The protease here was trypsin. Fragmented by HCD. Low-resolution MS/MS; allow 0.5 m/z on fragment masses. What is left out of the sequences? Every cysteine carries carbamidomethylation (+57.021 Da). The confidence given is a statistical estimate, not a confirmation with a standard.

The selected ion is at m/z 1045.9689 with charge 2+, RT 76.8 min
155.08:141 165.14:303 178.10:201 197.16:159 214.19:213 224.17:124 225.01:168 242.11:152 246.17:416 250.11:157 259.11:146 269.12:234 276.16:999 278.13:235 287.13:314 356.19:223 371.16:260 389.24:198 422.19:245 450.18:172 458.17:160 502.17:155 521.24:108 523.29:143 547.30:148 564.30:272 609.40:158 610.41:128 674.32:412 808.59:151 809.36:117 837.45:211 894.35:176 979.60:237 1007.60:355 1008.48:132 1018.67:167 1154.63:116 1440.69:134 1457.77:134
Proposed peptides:
1. ATNYNPGSESTDYGIFQIN 0.90
Chemical formula: C91H131N23O34
Calculated monoisotopic mass: 2089.9229 Da
Backbone bonds with an ion: 6 of 18
Observed mass: 2089.923 Da
Peptide ends: one end was not made by the enzyme
Order not fixed by the main ion series: A1-N3, P6-G14, F16-Q17, I18-N19
Assigned peaks: b2-H2O (155.08), y2 (246.17), a3 (259.11), b3-H2O (269.12), b3 (287.13), y3-H2O (356.19), a4 (422.19), b4 (450.18), y4 (521.24), b5-NH3 (547.30), b5 (564.30), y6-NH3 (674.32), y7-NH3 (837.45), b14-NH3 (1440.69), b14 (1457.77)